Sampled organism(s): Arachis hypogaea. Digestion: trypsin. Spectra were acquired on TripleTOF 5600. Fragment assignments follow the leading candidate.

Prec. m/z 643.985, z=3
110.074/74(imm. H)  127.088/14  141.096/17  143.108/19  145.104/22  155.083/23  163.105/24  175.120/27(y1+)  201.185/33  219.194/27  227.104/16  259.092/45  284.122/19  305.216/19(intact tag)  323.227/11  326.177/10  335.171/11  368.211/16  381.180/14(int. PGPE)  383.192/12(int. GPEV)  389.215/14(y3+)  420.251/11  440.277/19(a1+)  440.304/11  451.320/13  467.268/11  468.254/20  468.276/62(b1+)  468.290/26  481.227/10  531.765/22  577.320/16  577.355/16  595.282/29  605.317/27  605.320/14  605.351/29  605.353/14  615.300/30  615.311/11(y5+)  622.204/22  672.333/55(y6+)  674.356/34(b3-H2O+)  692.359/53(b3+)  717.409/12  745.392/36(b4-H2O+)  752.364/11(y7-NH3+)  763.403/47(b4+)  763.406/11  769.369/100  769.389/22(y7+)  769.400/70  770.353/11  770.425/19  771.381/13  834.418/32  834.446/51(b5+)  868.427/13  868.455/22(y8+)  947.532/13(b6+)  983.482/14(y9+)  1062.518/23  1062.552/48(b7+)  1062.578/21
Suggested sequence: [+304.2054]-YHSAAIDVPGPEVDR (secure)
Mods: an iTRAQ 8-plex tag on the N-terminus
Molecular formula: C78[13C]7H132N23[15N]O27
Monoisotopic mass: 1928.9899 Da
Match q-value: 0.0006
Measured neutral mass: 1928.933 Da